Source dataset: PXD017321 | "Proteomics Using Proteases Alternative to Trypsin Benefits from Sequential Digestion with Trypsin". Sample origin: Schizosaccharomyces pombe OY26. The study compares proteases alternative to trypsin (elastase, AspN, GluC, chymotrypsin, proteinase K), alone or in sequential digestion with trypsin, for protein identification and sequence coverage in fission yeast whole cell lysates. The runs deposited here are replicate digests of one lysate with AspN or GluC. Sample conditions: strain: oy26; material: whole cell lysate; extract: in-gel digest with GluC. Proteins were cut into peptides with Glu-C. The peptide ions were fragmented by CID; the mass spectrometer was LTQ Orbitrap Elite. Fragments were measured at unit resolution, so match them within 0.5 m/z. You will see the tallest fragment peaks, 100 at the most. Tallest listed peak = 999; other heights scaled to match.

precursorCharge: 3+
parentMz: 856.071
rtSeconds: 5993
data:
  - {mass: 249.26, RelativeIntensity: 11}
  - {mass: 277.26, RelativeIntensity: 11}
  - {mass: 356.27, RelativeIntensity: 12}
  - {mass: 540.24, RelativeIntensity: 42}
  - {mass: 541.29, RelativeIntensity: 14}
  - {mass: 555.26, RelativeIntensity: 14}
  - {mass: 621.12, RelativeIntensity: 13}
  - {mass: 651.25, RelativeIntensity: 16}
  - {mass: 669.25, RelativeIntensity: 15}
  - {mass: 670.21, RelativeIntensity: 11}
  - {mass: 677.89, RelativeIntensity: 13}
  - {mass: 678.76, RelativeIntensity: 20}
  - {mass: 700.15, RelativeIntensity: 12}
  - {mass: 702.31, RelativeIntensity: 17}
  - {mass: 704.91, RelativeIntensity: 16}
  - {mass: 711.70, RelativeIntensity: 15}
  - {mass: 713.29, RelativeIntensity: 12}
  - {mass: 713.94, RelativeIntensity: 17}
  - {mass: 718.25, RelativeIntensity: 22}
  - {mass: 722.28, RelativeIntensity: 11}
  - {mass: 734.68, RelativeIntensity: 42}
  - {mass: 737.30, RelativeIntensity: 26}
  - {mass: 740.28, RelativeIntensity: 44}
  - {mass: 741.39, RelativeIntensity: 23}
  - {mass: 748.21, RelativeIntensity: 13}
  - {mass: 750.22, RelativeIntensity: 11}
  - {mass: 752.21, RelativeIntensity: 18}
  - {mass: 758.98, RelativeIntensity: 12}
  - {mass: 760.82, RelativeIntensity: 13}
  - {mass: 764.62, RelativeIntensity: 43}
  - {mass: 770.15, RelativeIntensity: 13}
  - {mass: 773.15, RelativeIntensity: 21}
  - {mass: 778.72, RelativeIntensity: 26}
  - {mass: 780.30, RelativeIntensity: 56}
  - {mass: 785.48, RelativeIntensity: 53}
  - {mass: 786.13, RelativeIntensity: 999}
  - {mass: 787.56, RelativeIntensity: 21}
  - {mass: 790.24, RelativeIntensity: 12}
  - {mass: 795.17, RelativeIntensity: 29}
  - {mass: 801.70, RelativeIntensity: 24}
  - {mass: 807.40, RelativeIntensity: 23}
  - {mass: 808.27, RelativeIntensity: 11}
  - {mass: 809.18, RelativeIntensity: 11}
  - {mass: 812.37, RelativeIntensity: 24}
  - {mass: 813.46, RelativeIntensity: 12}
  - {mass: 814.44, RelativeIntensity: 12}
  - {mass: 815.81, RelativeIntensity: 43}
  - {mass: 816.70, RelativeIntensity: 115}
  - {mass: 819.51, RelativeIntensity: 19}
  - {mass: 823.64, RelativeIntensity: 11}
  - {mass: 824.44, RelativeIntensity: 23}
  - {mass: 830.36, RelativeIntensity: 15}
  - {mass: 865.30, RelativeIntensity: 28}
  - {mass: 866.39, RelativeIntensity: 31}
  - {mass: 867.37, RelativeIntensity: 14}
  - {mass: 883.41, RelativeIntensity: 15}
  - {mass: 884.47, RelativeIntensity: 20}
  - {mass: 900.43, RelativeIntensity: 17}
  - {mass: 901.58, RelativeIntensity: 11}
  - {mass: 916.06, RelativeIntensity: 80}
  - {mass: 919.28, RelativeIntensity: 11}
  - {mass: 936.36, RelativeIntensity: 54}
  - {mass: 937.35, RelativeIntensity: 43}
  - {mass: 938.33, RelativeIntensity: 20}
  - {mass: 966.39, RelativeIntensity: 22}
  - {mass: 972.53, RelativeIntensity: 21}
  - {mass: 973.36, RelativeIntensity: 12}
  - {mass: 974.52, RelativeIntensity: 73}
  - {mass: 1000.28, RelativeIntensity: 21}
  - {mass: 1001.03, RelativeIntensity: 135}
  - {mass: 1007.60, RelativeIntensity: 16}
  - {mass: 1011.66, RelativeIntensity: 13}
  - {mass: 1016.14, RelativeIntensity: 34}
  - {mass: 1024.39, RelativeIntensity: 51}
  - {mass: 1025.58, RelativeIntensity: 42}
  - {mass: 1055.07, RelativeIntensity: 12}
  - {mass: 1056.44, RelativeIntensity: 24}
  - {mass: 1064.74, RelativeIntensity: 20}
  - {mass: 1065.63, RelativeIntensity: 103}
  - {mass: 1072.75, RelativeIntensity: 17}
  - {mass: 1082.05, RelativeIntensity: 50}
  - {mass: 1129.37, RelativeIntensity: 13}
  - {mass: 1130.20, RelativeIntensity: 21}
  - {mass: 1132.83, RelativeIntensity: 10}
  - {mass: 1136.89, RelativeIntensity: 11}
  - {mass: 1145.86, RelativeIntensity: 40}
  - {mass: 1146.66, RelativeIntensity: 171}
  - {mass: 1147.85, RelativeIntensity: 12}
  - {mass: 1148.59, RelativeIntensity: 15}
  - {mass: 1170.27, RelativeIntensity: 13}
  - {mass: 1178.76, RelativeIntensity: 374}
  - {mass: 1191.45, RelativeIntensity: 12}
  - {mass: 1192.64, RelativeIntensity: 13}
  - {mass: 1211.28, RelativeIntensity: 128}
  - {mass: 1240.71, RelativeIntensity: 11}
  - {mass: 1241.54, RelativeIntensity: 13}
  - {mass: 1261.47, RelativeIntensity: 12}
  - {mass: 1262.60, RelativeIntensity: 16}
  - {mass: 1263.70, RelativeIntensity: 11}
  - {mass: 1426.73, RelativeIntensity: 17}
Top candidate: YIYDTRAKLDDIYAPFTNEEE (90%)
Calculated mass: 2565.1911 Da; Matched intensity: 6%; Cleavages seen: 4 of 20; Species: Schizosaccharomyces pombe; Order not fixed by the main ion series: Y1-R6, A7-I12, P15-E21
Annotated peaks: 734.68 b12^2, 812.37 b6, 813.46 b6 isotope, 815.81 b13^2, 865.30 y7, 866.39 b7-NH3, 867.37 b7-NH3 isotope, 936.36 y8